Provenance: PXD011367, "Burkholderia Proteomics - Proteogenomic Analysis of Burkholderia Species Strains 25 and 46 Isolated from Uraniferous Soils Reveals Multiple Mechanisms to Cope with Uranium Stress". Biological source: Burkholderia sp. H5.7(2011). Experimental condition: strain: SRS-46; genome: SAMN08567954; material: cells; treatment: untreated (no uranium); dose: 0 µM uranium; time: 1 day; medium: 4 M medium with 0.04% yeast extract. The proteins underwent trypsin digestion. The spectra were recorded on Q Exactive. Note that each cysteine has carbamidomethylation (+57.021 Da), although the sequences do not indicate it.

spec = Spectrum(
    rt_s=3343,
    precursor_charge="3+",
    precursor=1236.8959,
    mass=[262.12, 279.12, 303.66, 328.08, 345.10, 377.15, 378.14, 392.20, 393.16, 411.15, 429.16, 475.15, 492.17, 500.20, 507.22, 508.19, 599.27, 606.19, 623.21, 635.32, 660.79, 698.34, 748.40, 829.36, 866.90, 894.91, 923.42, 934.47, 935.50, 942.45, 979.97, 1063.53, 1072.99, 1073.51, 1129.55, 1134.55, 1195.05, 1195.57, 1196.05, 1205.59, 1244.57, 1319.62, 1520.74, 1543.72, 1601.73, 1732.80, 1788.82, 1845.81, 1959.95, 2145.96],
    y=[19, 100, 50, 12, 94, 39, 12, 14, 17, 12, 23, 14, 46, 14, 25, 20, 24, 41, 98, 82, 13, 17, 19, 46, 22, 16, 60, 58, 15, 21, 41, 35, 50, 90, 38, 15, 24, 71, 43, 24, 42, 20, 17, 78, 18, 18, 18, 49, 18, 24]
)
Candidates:
1) MFNDDPDTDAVVMIGEIGGPDEANAAEWIKDNMK, probability 0.99
Modified residues: none
Elemental formula: C158H242N40O57S3
Calculated monoisotopic mass: 3707.6430 Da
Share of listed intensity explained: 71%
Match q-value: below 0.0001
Protein: Succinate--CoA ligase [ADP-forming] subunit alpha (sucD, A0A1R1JDN7)
Precursor neutral mass: 3707.666 Da
Order taken from the database: M1-F2, P6-V11, G15-E16, G19-A23, N32-K34
Assignments:
279.12: b2
623.21: b5
345.10: internal NDD
635.32: y5
1543.72: y29(2+)
923.42: y17(2+)
934.47: y7
1072.99: y20(2+)
1845.81: y17
492.17: internal FNDD
1244.57: y23(2+)
606.19: b5-NH3
979.97: y18(2+)
377.15: internal FND
1129.55: y21(2+)
1063.53: y8
507.22: y4
1195.05: y22(2+)
1205.59: y10
599.27: internal PDTDAV
429.16: internal DPDT
1319.62: y11
508.19: b4
262.12: internal FN
748.40: y6
1601.73: b30(2+)
1788.82: y16
393.16: b3
894.91: y16(2+)
1134.55: y9
392.20: y3
500.20: internal PDTDA